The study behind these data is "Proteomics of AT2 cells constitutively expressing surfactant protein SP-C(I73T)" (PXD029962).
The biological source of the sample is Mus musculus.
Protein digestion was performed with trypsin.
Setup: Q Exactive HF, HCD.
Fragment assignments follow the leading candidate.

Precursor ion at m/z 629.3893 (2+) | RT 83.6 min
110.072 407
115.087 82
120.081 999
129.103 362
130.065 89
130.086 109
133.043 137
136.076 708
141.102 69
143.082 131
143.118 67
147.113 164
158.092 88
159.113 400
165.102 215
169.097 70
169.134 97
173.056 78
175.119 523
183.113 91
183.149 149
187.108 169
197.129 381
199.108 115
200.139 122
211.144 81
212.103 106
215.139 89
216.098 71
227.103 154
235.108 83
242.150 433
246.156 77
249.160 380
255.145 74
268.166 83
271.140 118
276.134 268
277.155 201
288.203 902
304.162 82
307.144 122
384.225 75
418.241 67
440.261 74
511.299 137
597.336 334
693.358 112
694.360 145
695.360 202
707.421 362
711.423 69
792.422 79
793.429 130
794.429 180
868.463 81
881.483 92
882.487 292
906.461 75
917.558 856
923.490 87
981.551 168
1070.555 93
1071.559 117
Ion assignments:
y1	175.119
y4	440.261
y5	511.299
y7	707.421
y9	917.558
b2	143.082
b3	242.150
y1-NH3	158.092
y2-NH3	255.145
a2	115.087
int PVA	268.166
Call: AAVVPLPVAPAPR
Confidence in the match: 0.99
Competing matches: none in contention
Mods: none
Molecular formula: C59H100N16O14
Calculated mass: 1256.7605 Da
Precursor error: +2.8 ppm
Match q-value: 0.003
Protein match: Meiosis 1 arrest protein (M1ap, Q9Z0E1)
Residues: 485-497